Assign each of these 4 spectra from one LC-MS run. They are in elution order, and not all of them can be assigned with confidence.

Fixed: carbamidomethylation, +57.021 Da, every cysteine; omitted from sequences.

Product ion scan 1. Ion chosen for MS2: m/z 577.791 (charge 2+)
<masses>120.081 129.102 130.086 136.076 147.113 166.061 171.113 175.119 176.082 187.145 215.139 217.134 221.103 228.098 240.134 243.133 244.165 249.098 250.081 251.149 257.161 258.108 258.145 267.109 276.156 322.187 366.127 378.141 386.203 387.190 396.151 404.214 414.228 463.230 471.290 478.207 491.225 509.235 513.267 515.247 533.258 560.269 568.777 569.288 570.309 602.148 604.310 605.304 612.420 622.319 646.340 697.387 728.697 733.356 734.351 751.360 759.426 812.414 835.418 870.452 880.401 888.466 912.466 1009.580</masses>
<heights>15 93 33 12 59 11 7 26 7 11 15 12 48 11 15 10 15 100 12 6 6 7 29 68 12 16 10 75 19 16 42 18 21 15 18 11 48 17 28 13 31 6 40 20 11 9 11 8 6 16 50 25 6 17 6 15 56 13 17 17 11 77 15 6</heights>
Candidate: EHELLEQQ[Deamidated]K
Match probability: 60%
Alternative assignments: EHELLEQ[Deamidated]QK - 40%
Too few site-determining ions to place the modification firmly.
Annotation (first sequence):
129.102 → y1-H2O
130.086 → y1-NH3
147.113 → y1
215.139 → int. EL-CO
243.133 → int. EL
249.098 → b2-H2O
258.108 → int. EQ
258.145 → y2-H2O
267.109 → b2
276.156 → y2
378.141 → b3-H2O
386.203 → y3-H2O
387.190 → y3-NH3
396.151 → b3
404.214 → y3
491.225 → b4-H2O
509.235 → b4
513.267 → y8^2+
515.247 → y4-H2O
533.258 → y4
568.777 → p-H2O^2+
604.310 → b5-H2O
622.319 → b5
646.340 → y5
733.356 → b6-H2O
751.360 → b6
759.426 → y6
870.452 → y7-H2O
888.466 → y7

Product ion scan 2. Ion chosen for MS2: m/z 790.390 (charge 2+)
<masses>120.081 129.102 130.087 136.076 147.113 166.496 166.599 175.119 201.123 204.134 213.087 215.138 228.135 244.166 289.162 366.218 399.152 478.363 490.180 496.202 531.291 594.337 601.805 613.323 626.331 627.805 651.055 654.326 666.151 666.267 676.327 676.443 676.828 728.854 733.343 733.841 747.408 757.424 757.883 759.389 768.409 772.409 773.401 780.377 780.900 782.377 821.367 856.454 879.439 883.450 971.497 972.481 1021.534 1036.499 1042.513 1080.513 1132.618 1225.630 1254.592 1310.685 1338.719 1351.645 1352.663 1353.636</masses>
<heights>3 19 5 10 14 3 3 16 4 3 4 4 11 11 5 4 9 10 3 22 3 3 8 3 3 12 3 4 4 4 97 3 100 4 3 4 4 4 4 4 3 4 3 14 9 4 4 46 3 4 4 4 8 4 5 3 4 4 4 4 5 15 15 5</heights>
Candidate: VQPPDADPVEIENR as its M+1 isotope
Match probability: 80%
Alternative assignments: VQ[Deamidated]PPDADPVEIENR - 10%
The extra dalton could be deamidation or an isotope peak.
Annotation (first sequence):
175.119 → y1
228.135 → b2
289.162 → y2
399.152 → int. PDAD
496.202 → int. PPDAD
531.291 → y4
627.805 → y11^2+
676.327 → y12^2+
676.828 → y12^2+ 13C
759.389 → y6
780.900 → p-H2O^2+
856.454 → y7
971.497 → y8
1042.513 → y9
1254.592 → y11
1351.645 → y12

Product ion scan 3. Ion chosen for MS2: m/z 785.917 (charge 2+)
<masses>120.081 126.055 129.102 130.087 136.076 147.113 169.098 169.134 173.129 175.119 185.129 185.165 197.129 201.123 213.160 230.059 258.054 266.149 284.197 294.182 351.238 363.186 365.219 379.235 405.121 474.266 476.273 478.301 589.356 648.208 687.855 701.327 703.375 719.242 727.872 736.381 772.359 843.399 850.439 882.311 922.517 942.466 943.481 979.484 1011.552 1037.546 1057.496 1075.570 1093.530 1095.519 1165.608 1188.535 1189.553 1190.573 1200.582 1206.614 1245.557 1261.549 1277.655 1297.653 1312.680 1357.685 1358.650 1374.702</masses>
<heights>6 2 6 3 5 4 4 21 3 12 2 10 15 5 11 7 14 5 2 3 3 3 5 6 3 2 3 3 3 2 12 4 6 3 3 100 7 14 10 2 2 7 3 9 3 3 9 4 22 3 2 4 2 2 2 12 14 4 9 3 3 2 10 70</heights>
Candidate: VPPAINQ[Deamidated]FTQALDR
Match probability: 95%
Annotation:
120.081 → immonium F
169.098 → int. PA
169.134 → a2
175.119 → y1
185.129 → int. AI
197.129 → b2
266.149 → int. PPA
294.182 → b3
365.219 → b4
379.235 → int. PPAI
474.266 → y4
478.301 → b5
687.855 → y12^2+
703.375 → y6
727.872 → y13-NH3^2+
736.381 → y13^2+
850.439 → y7
979.484 → y8
1093.530 → y9
1206.614 → y10
1277.655 → y11
1357.685 → y12-NH3
1374.702 → y12

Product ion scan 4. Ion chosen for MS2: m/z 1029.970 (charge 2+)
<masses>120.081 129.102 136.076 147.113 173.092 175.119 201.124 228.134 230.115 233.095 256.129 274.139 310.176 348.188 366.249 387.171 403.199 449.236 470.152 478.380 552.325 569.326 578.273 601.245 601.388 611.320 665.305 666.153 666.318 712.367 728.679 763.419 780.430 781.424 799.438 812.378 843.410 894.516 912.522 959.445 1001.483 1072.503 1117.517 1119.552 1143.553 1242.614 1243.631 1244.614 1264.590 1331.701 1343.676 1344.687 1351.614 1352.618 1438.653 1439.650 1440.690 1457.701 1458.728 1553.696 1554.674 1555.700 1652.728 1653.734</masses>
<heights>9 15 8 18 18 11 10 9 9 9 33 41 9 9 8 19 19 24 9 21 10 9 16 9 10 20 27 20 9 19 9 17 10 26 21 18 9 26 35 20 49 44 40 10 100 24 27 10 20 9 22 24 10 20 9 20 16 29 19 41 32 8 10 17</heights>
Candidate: GAEDDLNTVAAGTMTGMLYK as its M+1 isotope
Match probability: 55%
Alternative assignments: GAEDDLN[Deamidated]TVAAGTMTGMLYK - 35%
The extra dalton could be deamidation or an isotope peak.
Annotation (first sequence):
129.102 → y1-H2O
136.076 → immonium Y
147.113 → y1
230.115 → a3
310.176 → y2
403.199 → int. TGML
470.152 → b5-H2O
601.245 → b6
611.320 → y5
712.367 → y6
843.410 → y7
1001.483 → y9
1072.503 → y10
1143.553 → y11
1242.614 → y12
1343.676 → y13
1344.687 → y13 13C
1440.690 → y14-NH3
1457.701 → y14

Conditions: This one is from Homo sapiens. Sample conditions: strain: HEK293; material: cells; dose: 25 µg peptide. The peptides come from proteins digested with trypsin. Frag. method: HCD.